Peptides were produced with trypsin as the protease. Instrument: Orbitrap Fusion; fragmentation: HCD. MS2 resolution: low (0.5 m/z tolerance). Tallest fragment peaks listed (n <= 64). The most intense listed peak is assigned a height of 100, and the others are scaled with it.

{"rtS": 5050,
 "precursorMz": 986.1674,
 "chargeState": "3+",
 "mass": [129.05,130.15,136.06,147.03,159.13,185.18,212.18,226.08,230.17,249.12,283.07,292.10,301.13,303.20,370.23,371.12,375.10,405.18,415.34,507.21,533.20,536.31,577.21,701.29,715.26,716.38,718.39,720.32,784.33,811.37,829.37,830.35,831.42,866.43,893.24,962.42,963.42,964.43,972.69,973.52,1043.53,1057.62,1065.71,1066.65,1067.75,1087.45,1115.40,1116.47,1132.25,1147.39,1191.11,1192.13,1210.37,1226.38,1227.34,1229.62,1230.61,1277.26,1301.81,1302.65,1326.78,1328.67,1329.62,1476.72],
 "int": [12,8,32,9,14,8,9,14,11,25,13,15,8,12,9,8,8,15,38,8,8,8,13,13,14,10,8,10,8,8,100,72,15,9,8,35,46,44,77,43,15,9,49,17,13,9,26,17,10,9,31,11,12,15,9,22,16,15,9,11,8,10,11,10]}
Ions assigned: 147.03 -> y1 +K; 303.20 -> y2 +R; 829.37 -> y8; 415.34 -> y8^2+; 1043.53 -> y10 +VD; 1229.62 -> y12 +SV; 1328.67 -> y13 +V; 972.69 -> y19^2+; 1065.71 -> y20^2+ +W; 1147.39 -> y21^2+ +Y; 1226.38 -> y23^2+ +AS; 405.18 -> b3 +LYQ; 577.21 -> b5 +TA; 507.21 -> b8^2+ +SYW; 129.05 -> y1-18; 715.26 -> y7-17; 811.37 -> y8-18; 249.12 -> a2; 136.06 -> imm Y; 159.13 -> imm W; 1230.61 -> y12 13C
Call: LYQTASYWPQGSVFVSVVDPGVGTDRK [very high, 99%]
Modifications: none | Formula: C135H202N34O41 | Theoretical neutral mass: 2955.4767 Da | Precursor error: +1.3 ppm | Backbone bonds with an ion: 12 of 26 | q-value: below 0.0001